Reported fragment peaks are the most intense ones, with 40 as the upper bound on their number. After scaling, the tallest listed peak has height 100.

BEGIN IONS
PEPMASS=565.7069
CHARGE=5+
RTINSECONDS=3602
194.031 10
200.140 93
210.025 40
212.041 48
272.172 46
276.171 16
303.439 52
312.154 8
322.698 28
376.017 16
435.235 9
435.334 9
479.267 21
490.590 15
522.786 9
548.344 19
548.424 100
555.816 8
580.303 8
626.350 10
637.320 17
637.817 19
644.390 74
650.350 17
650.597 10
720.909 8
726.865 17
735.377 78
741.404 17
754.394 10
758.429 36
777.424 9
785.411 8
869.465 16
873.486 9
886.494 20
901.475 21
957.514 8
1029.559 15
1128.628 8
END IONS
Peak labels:
mz,ion
200.14,a(2)
735.38,y(13)^2
644.39,y(5)
272.17,y(2)
758.43,y(6)
322.70,y(5)^2
479.27,y(8)^2
886.49,y(7)
637.82,y(11)^2+i
637.32,y(11)^2
741.40,y(6)-NH3
726.87,y(13)-NH3^2
276.17,internal FK
869.47,y(7)-NH3
490.59,y(13)^3
435.24,y(7)-NH3^2
522.79,y(9)^2
312.15,internal PVD
957.51,y(8)
Leading candidate: NIMRPQIQFKVPVDNSAQNPFKPR
Confidence: very likely, 90%
Alternatives: none
Modifications: none
Precursor mass error: +0.5 ppm
Bonds covered: 8 of 23
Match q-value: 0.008
Observed mass: 2823.498 Da
Cleavage: one end was not made by the enzyme
Order not shown by the fragments: N1-V11, P12-V13, D14-N15, P20-K22, P23-R24

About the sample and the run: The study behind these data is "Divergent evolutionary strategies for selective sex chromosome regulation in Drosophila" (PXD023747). This sample is of Drosophila virilis origin. Recorded for this sample: treatment: FLAG-only control pull-down; extract: anti-FLAG affinity purification, on-bead tryptic digest. Digestion: trypsin. Run on Q Exactive HF, fragmented with HCD.